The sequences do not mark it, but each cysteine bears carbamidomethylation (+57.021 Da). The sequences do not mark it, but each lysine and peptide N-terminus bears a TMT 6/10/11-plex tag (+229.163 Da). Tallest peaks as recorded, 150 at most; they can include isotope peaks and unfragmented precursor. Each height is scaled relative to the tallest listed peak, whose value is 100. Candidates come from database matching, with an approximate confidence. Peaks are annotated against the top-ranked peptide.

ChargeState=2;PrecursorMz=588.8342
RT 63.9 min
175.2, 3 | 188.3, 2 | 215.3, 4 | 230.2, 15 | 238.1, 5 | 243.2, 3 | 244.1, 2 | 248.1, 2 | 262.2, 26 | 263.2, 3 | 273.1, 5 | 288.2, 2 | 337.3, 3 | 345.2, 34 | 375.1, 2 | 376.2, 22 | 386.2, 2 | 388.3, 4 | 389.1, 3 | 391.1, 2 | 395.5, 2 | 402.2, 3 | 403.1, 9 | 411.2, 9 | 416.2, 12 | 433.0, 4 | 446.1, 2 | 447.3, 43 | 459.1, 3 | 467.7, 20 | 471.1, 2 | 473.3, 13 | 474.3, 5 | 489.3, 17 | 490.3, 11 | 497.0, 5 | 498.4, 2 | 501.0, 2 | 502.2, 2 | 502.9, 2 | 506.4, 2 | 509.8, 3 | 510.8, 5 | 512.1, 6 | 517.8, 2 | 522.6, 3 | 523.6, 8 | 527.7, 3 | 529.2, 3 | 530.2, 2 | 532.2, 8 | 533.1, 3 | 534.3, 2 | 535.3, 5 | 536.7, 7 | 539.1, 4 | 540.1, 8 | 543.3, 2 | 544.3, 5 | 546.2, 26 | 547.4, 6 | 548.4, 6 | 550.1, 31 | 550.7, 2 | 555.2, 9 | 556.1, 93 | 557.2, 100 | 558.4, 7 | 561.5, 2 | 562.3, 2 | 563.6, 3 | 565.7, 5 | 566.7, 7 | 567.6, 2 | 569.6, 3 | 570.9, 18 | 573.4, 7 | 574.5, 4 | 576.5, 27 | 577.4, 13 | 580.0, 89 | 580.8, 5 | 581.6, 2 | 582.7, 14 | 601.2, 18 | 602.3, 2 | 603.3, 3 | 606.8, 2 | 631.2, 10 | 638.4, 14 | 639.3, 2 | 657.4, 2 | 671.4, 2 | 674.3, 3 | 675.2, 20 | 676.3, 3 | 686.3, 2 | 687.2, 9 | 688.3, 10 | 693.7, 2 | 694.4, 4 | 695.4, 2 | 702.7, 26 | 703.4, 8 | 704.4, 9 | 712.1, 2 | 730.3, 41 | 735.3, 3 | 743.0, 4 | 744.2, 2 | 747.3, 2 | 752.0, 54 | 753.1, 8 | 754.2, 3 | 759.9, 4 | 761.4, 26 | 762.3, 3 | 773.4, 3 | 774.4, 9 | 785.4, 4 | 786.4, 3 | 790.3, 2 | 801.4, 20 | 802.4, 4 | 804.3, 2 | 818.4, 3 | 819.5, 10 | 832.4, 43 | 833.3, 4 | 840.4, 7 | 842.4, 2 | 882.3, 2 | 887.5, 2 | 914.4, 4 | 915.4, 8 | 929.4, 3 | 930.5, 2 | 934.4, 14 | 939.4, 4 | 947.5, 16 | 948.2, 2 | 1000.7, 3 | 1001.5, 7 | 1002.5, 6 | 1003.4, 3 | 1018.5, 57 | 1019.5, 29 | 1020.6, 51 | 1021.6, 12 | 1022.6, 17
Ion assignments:
m/z 376.2: y1
m/z 447.3: y2
m/z 576.5: y3
m/z 704.4: y4
m/z 761.4: y5
m/z 832.4: y6
m/z 345.2: b1
m/z 416.2: b2
m/z 473.3: b3
m/z 601.2: b4
m/z 730.3: b5
m/z 801.4: b6
m/z 580.0: parent-H2O++
m/z 474.3: b3 13C
m/z 577.4: y3 13C
m/z 602.3: b4 13C
m/z 762.3: y5 13C
m/z 802.4: b6 13C
m/z 833.3: y6 13C
Peptide: DAGQEAK
Match confidence: confident
Close rivals: nothing close
PTMs: only the fixed ones | Chemical formula: C44[13C]8H87N11[15N]2O17 | Cleavages seen: 6 of 6 | Protein's organism: Rattus norvegicus | Cleavage: one end was not made by the enzyme

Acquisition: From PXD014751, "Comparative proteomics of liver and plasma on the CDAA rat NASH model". The sample material stems from Rattus norvegicus. Sample conditions: strain: Han Wistar (RjHan:WI); time: 12 weeks on diet; diet: CDAA and CSAA animals mixed in one TMT plex. Protease used: trypsin. MS instrument: Orbitrap Fusion Lumos | fragmentation: CID. Fragments were measured at unit resolution, so match them within 0.5 m/z.